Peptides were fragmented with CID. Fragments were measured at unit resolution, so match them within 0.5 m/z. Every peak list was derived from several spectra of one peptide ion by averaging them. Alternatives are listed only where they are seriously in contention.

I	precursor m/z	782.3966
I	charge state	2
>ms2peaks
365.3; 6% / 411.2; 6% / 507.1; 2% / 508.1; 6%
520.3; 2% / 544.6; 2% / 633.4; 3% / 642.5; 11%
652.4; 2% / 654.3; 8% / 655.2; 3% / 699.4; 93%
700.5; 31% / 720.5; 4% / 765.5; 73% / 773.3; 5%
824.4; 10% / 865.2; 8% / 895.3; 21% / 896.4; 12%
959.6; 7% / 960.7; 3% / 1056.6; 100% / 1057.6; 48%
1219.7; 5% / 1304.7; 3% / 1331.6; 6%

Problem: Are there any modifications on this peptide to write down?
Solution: Yes, this peptide carries phosphorylation on T2.

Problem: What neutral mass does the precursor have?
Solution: Neutral mass = 2 × (m/z − 1.00728) = 1562.779 Da.

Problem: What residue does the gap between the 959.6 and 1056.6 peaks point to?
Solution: It works out to 97.0, which fits proline (P) (residue mass 97.1).

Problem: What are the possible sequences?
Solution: YT(ph)YPFIGAPTIIK - 99%

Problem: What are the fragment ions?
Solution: {"507.1": "b4-H3PO4", "508.1": "b3", "642.5": "y6", "652.4": "y12-H3PO4++", "654.3": "b5-H3PO4", "655.2": "b5-H3PO4 isotope", "699.4": "y7", "700.5": "y7 isotope", "773.3": "prec-H2O++", "824.4": "b7-H3PO4", "865.2": "b6", "895.3": "b8-H3PO4", "896.4": "b8-H3PO4 isotope", "959.6": "y9", "960.7": "y9 isotope", "1056.6": "y10", "1057.6": "y10 isotope", "1219.7": "y11", "1304.7": "b11"}

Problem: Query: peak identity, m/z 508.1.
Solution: mz=508.1; ion=b3; description=the first 3 residues (YTY), charge 1+